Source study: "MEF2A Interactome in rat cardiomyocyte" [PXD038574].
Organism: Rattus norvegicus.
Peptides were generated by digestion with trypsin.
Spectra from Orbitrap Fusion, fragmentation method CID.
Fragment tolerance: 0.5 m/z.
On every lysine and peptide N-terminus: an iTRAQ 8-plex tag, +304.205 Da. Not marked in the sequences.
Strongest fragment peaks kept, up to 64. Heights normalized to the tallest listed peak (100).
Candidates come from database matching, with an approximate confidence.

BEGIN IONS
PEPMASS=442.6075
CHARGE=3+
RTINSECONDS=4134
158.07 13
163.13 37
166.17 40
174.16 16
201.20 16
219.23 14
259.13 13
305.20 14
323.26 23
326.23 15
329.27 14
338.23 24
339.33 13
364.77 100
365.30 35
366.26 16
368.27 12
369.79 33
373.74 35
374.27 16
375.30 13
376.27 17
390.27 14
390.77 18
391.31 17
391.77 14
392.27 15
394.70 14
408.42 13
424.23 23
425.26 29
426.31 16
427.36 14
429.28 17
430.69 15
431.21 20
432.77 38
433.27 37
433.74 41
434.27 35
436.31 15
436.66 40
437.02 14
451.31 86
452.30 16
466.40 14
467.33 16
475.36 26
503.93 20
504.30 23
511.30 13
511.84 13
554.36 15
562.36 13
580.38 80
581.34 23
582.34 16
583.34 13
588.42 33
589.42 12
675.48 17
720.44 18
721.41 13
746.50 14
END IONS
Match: AVLSAEK 99%
PTMs: only the fixed ones
Formula: C45[13C]14H104N14[15N]2O17
Theoretical neutral mass: 1324.8176 Da
Bonds covered: 6 of 6
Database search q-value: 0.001
Neutral mass: 1324.801 Da
Order not shown by the fragments: none
Peak labels: 364.77: b5-H2O++; 451.31: y1; 580.38: y2; 436.66: precursor-H2O+++; 433.27: y1-H2O; 373.74: b5++; 369.79: y4++; 588.42: b3; 475.36: b2; 338.23: b4++; 581.34: y2 iso1; 376.27: b1; 675.48: b4; 452.30: y1 iso1; 746.50: b5; 562.36: y2-H2O; 589.42: b3 iso1